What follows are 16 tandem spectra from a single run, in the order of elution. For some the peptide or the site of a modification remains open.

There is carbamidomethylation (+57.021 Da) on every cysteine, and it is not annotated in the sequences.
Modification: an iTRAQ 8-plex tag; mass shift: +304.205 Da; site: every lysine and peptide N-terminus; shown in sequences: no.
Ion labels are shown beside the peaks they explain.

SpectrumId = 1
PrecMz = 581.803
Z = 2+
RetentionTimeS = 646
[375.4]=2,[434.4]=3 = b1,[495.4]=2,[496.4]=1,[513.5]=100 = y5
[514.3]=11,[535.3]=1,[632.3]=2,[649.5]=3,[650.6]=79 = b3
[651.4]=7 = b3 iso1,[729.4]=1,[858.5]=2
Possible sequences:
- ETDPGSPR: fairly high, 90%
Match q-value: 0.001 | From protein: Vigilin (Hdlbp, Q9Z1A6)

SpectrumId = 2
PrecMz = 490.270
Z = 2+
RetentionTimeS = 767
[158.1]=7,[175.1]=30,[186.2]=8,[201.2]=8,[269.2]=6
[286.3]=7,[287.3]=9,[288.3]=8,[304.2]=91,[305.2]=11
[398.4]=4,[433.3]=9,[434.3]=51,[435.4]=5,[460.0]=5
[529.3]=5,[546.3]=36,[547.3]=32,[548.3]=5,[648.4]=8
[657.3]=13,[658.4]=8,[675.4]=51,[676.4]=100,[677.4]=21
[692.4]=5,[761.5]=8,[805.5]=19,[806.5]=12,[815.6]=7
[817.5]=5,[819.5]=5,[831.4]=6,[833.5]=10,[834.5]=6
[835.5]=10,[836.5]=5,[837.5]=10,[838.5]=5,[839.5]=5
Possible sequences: unassigned

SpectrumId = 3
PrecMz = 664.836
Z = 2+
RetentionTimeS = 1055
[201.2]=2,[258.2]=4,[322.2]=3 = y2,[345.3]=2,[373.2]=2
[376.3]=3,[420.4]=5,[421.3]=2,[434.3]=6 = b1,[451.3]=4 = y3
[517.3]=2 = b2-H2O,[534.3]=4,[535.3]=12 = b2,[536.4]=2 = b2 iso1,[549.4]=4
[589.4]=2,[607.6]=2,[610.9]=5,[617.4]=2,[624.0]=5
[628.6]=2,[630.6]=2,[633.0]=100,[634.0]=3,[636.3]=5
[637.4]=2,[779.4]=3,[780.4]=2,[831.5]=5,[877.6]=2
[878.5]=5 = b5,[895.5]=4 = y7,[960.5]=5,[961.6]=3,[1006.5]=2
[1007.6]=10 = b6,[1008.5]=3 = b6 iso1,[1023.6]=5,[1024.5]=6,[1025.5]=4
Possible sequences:
- ETLTEEM[Oxidation]R: low, 60%

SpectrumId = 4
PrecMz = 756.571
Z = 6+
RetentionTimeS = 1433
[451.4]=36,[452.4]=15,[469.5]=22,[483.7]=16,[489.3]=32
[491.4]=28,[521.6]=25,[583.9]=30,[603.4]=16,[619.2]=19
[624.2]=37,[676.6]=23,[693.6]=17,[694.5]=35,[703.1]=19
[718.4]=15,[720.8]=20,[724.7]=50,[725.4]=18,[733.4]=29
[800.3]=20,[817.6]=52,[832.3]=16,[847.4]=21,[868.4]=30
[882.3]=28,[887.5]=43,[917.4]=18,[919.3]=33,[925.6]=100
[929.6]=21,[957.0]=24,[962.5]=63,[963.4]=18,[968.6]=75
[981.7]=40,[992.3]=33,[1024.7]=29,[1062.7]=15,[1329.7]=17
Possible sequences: unknown

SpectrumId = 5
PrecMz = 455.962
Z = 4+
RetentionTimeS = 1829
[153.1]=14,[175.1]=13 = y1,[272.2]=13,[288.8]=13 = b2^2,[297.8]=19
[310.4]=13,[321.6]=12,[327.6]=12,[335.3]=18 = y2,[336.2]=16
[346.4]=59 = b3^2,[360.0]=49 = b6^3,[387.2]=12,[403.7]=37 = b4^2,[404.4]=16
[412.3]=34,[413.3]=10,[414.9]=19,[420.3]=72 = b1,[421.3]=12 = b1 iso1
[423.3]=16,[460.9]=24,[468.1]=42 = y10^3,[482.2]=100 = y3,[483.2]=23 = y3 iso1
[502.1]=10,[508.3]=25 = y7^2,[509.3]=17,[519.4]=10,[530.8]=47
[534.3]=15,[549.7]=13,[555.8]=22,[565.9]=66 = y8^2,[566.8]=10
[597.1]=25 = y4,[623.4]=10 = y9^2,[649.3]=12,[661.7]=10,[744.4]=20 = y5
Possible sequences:
- DRDDRDFDFCR: high, 99%
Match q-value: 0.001

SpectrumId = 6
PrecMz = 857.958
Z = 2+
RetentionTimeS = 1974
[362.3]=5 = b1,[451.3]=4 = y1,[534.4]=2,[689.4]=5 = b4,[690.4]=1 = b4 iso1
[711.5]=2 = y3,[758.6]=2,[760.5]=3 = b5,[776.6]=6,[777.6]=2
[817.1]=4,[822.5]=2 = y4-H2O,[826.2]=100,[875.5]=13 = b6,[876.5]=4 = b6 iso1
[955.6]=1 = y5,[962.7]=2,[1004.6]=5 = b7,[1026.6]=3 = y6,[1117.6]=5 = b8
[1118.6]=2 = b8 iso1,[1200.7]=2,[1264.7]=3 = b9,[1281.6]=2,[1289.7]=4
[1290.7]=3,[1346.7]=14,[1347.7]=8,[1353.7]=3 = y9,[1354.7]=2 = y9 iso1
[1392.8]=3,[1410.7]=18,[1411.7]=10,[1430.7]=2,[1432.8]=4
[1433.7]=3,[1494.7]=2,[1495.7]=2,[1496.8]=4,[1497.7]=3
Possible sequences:
- GPTEADELM[Oxidation]K: high, 99%
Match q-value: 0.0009 | From protein: Glucose-6-phosphate 1-dehydrogenase (G6pdx, P05370)

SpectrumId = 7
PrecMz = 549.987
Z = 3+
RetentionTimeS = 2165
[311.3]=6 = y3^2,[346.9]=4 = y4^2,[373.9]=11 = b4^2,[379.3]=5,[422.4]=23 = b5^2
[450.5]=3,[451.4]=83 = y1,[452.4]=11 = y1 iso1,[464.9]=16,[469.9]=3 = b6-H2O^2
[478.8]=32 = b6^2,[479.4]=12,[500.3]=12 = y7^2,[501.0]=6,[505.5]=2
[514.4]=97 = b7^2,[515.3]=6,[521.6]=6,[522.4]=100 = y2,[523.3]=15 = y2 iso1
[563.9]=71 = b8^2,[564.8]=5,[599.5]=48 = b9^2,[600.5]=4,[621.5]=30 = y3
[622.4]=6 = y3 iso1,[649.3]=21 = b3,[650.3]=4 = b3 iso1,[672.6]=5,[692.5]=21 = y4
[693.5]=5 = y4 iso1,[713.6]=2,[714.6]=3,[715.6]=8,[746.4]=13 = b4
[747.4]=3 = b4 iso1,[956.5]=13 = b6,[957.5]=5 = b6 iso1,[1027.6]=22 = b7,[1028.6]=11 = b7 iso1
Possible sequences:
- DNDPPIAVAK: high, 99%
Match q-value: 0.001 | From protein: Protein disulfide-isomerase A4 (Pdia4, P38659)

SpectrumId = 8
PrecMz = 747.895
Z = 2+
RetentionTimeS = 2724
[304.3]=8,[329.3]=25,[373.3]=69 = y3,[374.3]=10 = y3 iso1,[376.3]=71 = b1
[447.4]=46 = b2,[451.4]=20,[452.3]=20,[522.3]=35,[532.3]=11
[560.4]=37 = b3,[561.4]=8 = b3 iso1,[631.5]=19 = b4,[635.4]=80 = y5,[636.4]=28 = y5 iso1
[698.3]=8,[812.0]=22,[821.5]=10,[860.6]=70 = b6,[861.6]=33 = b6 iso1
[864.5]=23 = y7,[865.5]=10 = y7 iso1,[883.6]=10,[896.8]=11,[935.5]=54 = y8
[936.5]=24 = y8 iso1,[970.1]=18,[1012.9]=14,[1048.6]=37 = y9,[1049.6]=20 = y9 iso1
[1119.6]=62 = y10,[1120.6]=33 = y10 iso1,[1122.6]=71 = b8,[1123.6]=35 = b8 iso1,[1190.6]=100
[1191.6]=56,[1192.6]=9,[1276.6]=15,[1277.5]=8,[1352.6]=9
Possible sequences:
- AALANDFDTPR: high, 99%
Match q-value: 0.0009

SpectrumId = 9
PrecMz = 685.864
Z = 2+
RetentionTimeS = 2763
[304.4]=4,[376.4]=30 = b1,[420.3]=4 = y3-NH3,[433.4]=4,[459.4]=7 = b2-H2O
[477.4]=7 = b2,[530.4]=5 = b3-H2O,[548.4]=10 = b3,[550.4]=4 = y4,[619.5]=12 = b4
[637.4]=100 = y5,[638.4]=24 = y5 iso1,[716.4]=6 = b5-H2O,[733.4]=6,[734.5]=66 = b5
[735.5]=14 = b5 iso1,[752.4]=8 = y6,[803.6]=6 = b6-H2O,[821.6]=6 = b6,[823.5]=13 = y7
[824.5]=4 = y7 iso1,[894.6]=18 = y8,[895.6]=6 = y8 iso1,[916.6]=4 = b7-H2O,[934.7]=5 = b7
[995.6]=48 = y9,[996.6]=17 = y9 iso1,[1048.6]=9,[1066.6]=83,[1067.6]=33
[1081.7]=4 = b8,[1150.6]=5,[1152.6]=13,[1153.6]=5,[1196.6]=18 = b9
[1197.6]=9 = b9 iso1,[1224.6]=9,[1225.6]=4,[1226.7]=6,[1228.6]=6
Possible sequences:
- ATAADSLFDR: high, 99%
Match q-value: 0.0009 | From protein: DENN domain containing 4C (Dennd4c, A0ABK0L1E9)

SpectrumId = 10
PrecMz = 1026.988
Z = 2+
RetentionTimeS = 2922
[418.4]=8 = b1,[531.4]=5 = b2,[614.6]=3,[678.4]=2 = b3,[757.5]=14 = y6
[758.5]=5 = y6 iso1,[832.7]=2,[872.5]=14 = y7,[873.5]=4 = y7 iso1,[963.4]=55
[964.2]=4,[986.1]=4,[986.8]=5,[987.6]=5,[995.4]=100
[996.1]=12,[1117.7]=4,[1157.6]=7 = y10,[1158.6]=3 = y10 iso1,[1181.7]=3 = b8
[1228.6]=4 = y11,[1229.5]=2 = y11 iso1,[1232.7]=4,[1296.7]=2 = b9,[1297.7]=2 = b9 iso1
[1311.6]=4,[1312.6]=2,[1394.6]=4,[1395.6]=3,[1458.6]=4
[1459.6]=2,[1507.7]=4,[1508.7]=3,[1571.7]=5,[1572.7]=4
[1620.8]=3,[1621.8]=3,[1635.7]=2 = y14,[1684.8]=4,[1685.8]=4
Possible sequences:
- LLM[Oxidation]M[Oxidation]AGIDDCYTSAR: high, 99%
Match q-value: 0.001

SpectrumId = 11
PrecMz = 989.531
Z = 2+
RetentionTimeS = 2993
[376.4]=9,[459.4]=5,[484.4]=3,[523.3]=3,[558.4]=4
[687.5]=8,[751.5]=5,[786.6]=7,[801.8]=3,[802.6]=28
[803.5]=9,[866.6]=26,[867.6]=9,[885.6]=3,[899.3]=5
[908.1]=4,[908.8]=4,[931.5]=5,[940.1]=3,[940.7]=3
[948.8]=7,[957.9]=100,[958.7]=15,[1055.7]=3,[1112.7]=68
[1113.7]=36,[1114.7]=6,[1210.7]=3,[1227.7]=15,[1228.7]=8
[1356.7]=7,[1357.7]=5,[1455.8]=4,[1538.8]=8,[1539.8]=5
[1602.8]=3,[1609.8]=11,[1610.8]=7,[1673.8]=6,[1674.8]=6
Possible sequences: none found

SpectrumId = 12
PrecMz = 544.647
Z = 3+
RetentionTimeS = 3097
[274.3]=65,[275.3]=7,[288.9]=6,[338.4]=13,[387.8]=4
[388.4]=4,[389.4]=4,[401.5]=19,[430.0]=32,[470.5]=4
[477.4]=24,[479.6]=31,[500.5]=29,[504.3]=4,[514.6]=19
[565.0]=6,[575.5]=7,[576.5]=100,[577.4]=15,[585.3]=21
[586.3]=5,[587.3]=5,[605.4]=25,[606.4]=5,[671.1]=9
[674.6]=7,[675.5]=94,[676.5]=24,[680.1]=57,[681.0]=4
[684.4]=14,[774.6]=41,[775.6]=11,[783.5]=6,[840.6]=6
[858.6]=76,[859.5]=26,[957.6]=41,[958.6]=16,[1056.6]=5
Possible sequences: no confident match

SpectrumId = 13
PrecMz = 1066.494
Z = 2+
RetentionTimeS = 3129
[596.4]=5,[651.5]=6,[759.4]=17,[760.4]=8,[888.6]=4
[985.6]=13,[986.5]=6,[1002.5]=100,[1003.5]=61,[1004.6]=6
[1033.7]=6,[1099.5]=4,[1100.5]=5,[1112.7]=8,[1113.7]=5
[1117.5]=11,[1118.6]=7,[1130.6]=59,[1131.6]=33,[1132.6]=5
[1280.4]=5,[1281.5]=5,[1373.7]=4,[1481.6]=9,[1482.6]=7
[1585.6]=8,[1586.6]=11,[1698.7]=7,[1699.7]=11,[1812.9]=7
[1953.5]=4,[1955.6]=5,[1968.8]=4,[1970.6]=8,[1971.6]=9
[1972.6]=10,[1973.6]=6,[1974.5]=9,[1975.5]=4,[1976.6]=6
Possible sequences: no reliable match

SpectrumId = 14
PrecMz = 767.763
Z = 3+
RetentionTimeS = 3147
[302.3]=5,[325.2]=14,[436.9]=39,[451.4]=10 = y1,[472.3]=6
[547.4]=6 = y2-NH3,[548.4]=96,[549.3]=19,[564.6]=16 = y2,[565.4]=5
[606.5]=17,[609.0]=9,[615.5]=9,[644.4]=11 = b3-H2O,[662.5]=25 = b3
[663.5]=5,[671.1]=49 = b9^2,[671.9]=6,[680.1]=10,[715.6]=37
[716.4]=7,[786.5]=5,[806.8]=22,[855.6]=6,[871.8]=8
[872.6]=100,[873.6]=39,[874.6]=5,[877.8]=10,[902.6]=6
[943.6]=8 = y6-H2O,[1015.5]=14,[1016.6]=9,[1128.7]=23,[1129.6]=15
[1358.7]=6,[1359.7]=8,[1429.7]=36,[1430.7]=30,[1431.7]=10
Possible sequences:
- EDLVYLTSDSPNVLK: medium, 75%

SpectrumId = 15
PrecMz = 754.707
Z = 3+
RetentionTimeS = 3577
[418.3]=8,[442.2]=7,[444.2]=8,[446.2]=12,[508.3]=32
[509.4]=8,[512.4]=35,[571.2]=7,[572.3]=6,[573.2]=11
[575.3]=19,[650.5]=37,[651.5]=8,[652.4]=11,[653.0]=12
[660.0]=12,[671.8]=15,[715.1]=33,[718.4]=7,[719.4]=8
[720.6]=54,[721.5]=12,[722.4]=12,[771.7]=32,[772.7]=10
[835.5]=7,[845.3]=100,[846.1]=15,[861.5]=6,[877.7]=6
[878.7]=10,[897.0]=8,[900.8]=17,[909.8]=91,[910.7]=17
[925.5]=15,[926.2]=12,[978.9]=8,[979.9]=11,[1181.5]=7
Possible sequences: no reliable match

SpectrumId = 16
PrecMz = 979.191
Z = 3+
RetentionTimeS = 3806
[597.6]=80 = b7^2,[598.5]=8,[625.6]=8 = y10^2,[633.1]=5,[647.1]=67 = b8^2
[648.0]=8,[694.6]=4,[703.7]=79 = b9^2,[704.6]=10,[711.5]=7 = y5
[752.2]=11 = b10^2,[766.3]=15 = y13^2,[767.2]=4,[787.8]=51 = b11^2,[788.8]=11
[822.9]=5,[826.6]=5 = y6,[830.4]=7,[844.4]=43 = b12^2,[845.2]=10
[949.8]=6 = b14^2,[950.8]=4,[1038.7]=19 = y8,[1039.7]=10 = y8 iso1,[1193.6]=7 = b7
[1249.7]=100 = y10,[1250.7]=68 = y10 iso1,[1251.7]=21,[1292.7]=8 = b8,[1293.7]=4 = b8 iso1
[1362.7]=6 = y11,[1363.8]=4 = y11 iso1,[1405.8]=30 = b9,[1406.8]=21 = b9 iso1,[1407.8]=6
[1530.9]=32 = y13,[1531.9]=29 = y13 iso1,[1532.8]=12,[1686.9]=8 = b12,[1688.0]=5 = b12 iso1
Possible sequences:
- FRENVQDVLPALPNPDDYFLLR: fairly high, 90%
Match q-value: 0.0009

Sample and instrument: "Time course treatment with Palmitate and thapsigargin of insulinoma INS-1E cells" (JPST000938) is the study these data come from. organism=Rattus rattus. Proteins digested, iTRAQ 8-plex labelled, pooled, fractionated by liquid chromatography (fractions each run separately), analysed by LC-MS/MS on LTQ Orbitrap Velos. Sample details: material: INS-1E insulinoma cells; strain: INS-1E. Digestion of the proteins employed trypsin. Acquisition details: instrument LTQ Orbitrap Velos, fragmentation CID. Expect fragment mass errors of up to 0.5 m/z.